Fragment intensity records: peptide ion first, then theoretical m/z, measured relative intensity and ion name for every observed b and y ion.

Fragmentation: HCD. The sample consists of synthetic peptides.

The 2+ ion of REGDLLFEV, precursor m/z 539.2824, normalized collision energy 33
118.086|150 (y1)
247.129|60 (y2)
394.197|20 (y3)
458.199|210 (b4)
571.283|340 (b5)
684.367|999 (b6)
831.436|569 (b7)
960.479|260 (b8)

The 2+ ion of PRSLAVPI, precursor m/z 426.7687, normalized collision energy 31
132.102|20 (y1)
229.155|999 (y2)
254.161|40 (b2)
341.193|10 (b3)
454.277|30 (b4)
525.314|410 (b5)
624.383|669 (b6)

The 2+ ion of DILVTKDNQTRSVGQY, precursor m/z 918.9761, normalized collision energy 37
182.081|50 (y1)
229.118|999 (b2)
342.202|559 (b3)
648.321|60 (y11²⁺)
698.844|30 (y12²⁺)
709.363|50 (y6)
810.410|90 (y7)
938.469|80 (y8)
1052.512|370 (y9)
1167.539|270 (y10)
1295.634|120 (y11)
1396.682|190 (y12)
1495.750|60 (y13)

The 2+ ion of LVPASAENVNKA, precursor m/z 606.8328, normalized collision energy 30
213.160|40 (b2)
218.150|190 (y2)
310.213|719 (b3)
332.193|230 (y3)
381.250|290 (b4)
431.261|60 (y4)
452.230|10 (y9²⁺)
468.282|90 (b5)
539.319|40 (b6)
545.304|140 (y5)
562.309|30 (b11²⁺)
668.361|90 (b7)
674.347|140 (y6)
745.384|190 (y7)
782.404|120 (b8)
832.416|569 (y8)
881.473|150 (b9)
903.453|999 (y9)
995.516|60 (b10)

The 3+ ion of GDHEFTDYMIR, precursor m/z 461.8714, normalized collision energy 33
175.119|420 (y1)
210.125|20 (y3²⁺)
288.203|659 (y2)
291.657|40 (y4²⁺)
310.115|210 (b3)
344.140|20 (b6²⁺)
349.171|10 (y5²⁺)
401.654|20 (b7²⁺)
419.243|999 (y3)
439.157|340 (b4)
483.185|10 (b8²⁺)
582.307|639 (y4)
586.226|170 (b5)
687.273|50 (b6)
697.334|370 (y5)
798.381|20 (y6)
802.300|200 (b7)
965.364|40 (b8)

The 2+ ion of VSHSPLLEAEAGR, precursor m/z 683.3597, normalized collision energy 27
187.108|20 (b2)
303.178|30 (y3)
324.167|230 (b3)
411.199|380 (b4)
503.257|60 (y5)
521.780|20 (y10²⁺)
590.309|599 (y11²⁺)
632.300|70 (y6)
633.826|170 (y12²⁺)
745.384|50 (y7)
858.468|30 (y8)
955.521|999 (y9)
1042.553|470 (y10)

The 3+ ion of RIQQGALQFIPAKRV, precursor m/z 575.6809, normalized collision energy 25
285.690|180 (y5²⁺)
292.169|30 (b5²⁺)
327.688|60 (b6²⁺)
342.232|60 (y6²⁺)
384.230|110 (b7²⁺)
398.251|10 (b3)
415.766|40 (y7²⁺)
448.259|160 (b8²⁺)
473.319|20 (y4)
479.795|40 (y8²⁺)
521.793|300 (b9²⁺)
526.310|20 (b4)
536.337|30 (y9²⁺)
570.372|999 (y5)
571.856|10 (y10²⁺)
578.335|70 (b10²⁺)
583.331|30 (b5)
654.368|180 (b6)
683.456|90 (y6)
767.452|100 (b7)
830.525|140 (y7)
895.511|170 (b8)
958.583|40 (y8)
1042.579|170 (b9)
1155.663|50 (b10)

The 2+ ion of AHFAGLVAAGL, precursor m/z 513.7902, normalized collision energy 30
132.102|839 (y1)
189.123|999 (y2)
209.103|110 (b2)
260.160|270 (y3)
331.198|80 (y4)
348.695|170 (b7²⁺)
356.172|130 (b3)
384.214|290 (b8²⁺)
419.732|30 (b9²⁺)
427.209|80 (b4)
484.230|110 (b5)
597.314|669 (b6)
696.383|779 (b7)
767.420|759 (b8)
838.457|240 (b9)
895.478|250 (b10)

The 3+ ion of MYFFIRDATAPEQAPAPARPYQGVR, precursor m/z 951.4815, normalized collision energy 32
175.119|999 (y1)
295.111|500 (b2)
442.180|250 (b3)
705.884|749 (y13²⁺)
719.383|500 (y6)
818.931|250 (y15²⁺)
854.450|250 (y16²⁺)
940.492|749 (y18²⁺)
973.460|250 (b7)
998.006|500 (y19²⁺)
1067.531|250 (b19²⁺)
1216.582|500 (b10)
1442.677|250 (b12)

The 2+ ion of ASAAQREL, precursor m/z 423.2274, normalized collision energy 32
132.102|70 (y1)
159.076|350 (b2)
230.114|70 (b3)
301.151|30 (b4)
308.674|50 (y5²⁺)
417.246|160 (y3)
545.304|490 (y4)
616.341|999 (y5)
687.378|999 (y6)
774.410|330 (y7)

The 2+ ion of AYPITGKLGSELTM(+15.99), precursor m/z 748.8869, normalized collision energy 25
166.053|230 (y1)
235.108|80 (b2)
267.101|180 (y2)
332.160|70 (b3)
380.185|40 (y3)
445.245|20 (b4)
546.292|20 (b5)
596.260|10 (y5)
603.314|20 (b6)
631.837|999 (y12²⁺)
653.281|20 (y6)
713.368|30 (y13²⁺)
731.409|30 (b7)
766.365|30 (y7)
894.460|10 (y8)
901.514|10 (b9)
951.482|100 (y9)
1052.529|220 (y10)
1165.613|40 (y11)
1230.673|20 (b12)
1262.666|90 (y12)
1331.721|20 (b13)

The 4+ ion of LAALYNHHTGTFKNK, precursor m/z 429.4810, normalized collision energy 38
131.081|23 (y2²⁺)
147.113|337 (y1)
185.128|883 (b2)
256.166|186 (b3)
261.156|999 (y2)
268.663|12 (y4²⁺)
389.251|221 (y3)
449.558|23 (y11³⁺)
466.751|116 (y8²⁺)
535.281|232 (y9²⁺)
536.319|151 (y4)
592.302|151 (y10²⁺)
673.834|209 (y11²⁺)
694.388|244 (y6)
730.376|58 (y12²⁺)
765.894|23 (y13²⁺)
795.436|372 (y7)
932.495|383 (y8)
1069.554|70 (y9)
1183.597|35 (y10)

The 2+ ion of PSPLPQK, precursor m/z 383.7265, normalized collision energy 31
147.113|130 (y1)
185.092|260 (b2)
275.171|50 (y2)
291.684|100 (y5²⁺)
372.224|999 (y3)
395.229|70 (b4)
485.308|80 (y4)
492.282|40 (b5)
582.361|250 (y5)
669.393|210 (y6)

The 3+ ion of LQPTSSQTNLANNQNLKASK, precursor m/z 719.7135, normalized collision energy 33
147.113|90 (y1)
234.145|100 (y2)
242.150|579 (b2)
305.182|200 (y3)
433.277|150 (y4)
451.756|10 (y8²⁺)
508.778|10 (y9²⁺)
546.361|50 (y5)
600.838|20 (y11²⁺)
660.404|110 (y6)
708.384|40 (y13²⁺)
772.413|40 (y14²⁺)
788.462|60 (y7)
815.929|80 (y15²⁺)
859.445|190 (y16²⁺)
902.505|100 (y8)
909.969|120 (y17²⁺)
958.495|999 (y18²⁺)
1016.548|170 (y9)
1070.548|60 (b10)
1087.585|250 (y10)
1200.670|80 (y11)
1314.712|80 (y12)
1415.760|60 (y13)